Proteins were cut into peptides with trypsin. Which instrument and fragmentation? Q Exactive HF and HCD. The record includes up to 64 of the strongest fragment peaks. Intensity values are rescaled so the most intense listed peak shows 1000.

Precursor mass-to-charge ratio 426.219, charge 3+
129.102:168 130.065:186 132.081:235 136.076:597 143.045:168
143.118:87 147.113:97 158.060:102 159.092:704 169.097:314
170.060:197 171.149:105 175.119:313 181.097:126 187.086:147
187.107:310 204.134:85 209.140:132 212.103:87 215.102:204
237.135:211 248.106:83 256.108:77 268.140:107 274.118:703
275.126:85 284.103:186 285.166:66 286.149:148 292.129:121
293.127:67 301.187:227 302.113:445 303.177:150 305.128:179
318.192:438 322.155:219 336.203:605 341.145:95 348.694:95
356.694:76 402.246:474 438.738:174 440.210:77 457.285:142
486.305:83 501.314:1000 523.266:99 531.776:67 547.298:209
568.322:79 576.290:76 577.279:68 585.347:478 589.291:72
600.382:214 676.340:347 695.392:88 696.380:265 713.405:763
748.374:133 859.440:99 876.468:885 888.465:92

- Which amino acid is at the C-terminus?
  Lysine [K].

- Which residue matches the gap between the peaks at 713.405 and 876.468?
  The match is tyrosine (Y): gap 163.063, residue mass 163.063.

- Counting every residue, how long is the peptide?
  10 residues in total.

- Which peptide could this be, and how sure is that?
  VDWYQQRPGK
How sure: 0.99

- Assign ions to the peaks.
  129.102  y1-H2O
136.076  imm(Y)
147.113  y1
159.092  imm(W)
187.107  a2
204.134  y2
215.102  b2
301.187  y3
348.694  y6-NH3²⁺
438.738  y7²⁺
457.285  y4
523.266  y8-NH3²⁺
531.776  y8²⁺
568.322  y5-NH3
576.290  int YQQR
585.347  y5
589.291  y9²⁺
696.380  y6-NH3
713.405  y6
859.440  y7-NH3
876.468  y7
Looks chimeric with: HVVPNEVVVQR [z=3] - y1 175.119, b2 237.135, y2 303.177, b3 336.203, y3 402.246, y4 501.314, b5 547.298, y5 600.382, b6 676.340